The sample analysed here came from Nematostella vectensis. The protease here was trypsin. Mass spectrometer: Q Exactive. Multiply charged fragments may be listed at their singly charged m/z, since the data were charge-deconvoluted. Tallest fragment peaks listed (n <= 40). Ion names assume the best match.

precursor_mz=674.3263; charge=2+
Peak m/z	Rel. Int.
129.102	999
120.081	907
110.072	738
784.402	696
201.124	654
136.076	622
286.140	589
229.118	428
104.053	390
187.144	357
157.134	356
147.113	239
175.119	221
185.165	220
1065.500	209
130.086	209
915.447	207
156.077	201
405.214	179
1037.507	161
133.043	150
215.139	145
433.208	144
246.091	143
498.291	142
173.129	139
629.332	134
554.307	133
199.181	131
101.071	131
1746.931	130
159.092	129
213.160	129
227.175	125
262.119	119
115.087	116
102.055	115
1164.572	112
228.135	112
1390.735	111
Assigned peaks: 156.077 -> y1 +H; 784.402 -> y7; 915.447 -> y8 +M; 229.118 -> b2 +DL; 286.140 -> b3 +G; 433.208 -> b4 +F; 201.124 -> a2; 405.214 -> a4; 185.165 -> internal VL-CO; 213.160 -> internal VL; 498.291 -> internal PTSVL; 629.332 -> internal PTSVLM; 104.053 -> M immonium; 110.072 -> H immonium; 120.081 -> F immonium
Ranked matches: {"DLGFMPTSVLMH": "80%"}